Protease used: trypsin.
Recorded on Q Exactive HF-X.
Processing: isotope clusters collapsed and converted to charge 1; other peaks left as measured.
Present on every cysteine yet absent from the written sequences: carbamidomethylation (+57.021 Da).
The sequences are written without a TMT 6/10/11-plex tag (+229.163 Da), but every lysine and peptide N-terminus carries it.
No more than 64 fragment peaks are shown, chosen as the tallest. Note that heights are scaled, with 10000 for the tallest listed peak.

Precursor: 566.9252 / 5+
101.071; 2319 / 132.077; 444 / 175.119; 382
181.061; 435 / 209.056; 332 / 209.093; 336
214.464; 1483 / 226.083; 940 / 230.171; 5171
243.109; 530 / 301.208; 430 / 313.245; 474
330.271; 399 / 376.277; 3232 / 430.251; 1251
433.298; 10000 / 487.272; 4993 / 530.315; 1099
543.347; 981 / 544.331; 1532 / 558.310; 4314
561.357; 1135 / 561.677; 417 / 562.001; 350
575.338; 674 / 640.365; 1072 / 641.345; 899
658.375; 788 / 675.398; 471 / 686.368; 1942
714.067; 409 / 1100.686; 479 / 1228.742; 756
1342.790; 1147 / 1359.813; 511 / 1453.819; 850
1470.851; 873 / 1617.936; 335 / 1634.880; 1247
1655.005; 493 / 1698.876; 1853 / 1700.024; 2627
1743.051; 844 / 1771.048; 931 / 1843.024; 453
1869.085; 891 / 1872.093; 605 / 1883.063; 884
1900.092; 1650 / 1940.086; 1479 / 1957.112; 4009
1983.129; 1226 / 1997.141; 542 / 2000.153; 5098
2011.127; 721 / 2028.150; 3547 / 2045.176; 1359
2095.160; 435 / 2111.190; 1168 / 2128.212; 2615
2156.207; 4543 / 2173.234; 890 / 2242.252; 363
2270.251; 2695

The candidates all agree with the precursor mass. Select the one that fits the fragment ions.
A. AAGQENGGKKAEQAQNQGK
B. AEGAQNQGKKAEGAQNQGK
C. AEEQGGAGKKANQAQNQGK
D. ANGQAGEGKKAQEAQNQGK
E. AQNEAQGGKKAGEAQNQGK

AEGAQNQGKKAEGAQNQGK (B).

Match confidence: 0.99
Assigned peaks: 101.071: Imm-Q, 230.171: intact tag, 243.109: int(QN), 301.208: b1, 376.277: y1, 430.251: b2, 433.298: y2, 487.272: b3, 530.315: a4, 543.347: y3-18, 544.331: y3-17, 558.310: b4, 561.357: y3, 658.375: y4-17, 675.398: y4, 686.368: b5, 1470.851: y10-18, 1700.024: b10, 1743.051: a11, 1771.048: b11, 1872.093: a12, 1883.063: b12-17, 1900.092: b12, 1940.086: b13-17, 1957.112: b13, 2000.153: a14, 2011.127: b14-17, 2028.150: b14, 2128.212: y14-17, 2156.207: b15, 2242.252: a16, 2270.251: b16